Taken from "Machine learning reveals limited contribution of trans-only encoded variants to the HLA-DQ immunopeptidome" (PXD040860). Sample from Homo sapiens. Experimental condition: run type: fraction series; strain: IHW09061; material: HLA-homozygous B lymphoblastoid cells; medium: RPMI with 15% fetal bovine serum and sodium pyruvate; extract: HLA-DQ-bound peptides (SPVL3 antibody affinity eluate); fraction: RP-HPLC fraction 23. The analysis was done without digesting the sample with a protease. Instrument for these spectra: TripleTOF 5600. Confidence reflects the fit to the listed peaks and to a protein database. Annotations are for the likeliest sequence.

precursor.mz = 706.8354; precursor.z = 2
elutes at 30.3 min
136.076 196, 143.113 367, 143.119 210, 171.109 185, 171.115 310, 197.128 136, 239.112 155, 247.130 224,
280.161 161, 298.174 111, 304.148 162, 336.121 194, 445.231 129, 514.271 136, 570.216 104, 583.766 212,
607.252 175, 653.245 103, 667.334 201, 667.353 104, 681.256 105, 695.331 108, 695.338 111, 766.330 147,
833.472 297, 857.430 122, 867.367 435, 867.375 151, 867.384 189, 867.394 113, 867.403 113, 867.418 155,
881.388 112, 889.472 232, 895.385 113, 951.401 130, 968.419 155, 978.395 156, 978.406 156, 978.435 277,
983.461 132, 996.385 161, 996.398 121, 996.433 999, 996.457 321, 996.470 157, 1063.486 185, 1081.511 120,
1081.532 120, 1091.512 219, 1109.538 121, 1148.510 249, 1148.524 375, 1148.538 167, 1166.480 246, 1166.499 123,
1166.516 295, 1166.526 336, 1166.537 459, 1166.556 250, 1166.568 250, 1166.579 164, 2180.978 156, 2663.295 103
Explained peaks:
996.433	b9
1166.537	b11
1148.524	b11-H2O
171.115	a2
247.130	y2
1091.512	b10-H2O
136.076	immonium Y
336.121	int. YGD
867.384	b8
304.148	y3
280.161	b3-H2O
978.406	b9-H2O
968.419	y9
514.271	b5-H2O
881.388	y8
695.338	b6
298.174	b3
Possible identities: {"TPVFSYGDEIGLD": "99%"}
Mods: none
Calculated monoisotopic mass: 1411.6507 Da
Explained intensity: 33%
Source protein: Amino acid transporter heavy chain SLC3A2 (SLC3A2, P08195)
Location: 463-475